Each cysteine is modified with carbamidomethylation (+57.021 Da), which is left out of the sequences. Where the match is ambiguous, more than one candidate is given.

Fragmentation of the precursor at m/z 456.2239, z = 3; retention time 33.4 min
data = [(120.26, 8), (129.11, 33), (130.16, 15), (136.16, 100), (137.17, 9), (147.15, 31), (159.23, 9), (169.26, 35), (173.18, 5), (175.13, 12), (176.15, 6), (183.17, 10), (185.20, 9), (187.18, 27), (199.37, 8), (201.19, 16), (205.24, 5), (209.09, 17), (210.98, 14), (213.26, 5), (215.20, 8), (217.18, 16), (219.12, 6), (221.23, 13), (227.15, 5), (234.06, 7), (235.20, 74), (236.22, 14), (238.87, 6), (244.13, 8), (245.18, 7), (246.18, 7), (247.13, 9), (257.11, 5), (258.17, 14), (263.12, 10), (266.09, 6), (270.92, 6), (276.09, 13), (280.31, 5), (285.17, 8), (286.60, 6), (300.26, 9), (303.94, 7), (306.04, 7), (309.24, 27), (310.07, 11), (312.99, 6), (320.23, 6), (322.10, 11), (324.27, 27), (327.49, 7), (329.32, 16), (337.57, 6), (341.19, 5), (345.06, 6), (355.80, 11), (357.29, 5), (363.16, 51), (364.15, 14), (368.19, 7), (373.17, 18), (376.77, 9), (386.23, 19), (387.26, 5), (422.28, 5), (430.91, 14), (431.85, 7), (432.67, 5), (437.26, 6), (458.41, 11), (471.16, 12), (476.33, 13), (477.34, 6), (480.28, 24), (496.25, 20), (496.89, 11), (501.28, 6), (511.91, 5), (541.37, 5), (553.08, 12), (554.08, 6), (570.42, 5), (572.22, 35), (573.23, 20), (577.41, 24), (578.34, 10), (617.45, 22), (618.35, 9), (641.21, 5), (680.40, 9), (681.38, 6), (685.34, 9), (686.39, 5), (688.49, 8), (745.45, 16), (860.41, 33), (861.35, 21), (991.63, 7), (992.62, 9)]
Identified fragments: y1 = 175.13; y2 = 322.10; y4 = 480.28; y5 = 617.45; y5++ = 309.24; y6 = 688.49; y7 = 745.45; y7++ = 373.17; y8 = 860.41; y8++ = 430.91; y9 = 991.63; y9++ = 496.25; y10++ = 553.08; b2 = 263.12; a2 = 235.20; Imm-F = 120.26; Imm-Y = 136.16; y5 isotope = 618.35; y8 isotope = 861.35
Interpretation: YVLMDGAHGTFR (confidence 0.99)
Modified residues: none
Theoretical neutral mass: 1365.6500 Da
Intensity explained: 33%
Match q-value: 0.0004
Protein match: Protocadherin Fat 2 (FAT2, Q9NYQ8)
Protein positions: 962-973

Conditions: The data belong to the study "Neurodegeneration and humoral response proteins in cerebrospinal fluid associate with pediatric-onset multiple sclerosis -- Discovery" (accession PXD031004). The sample was obtained from Homo sapiens. Sample conditions: material: cerebrospinal fluid; time: first demyelinating attack. Digestion protease: trypsin. Data were collected on Orbitrap Fusion. Expect fragment mass errors of up to 0.5 m/z.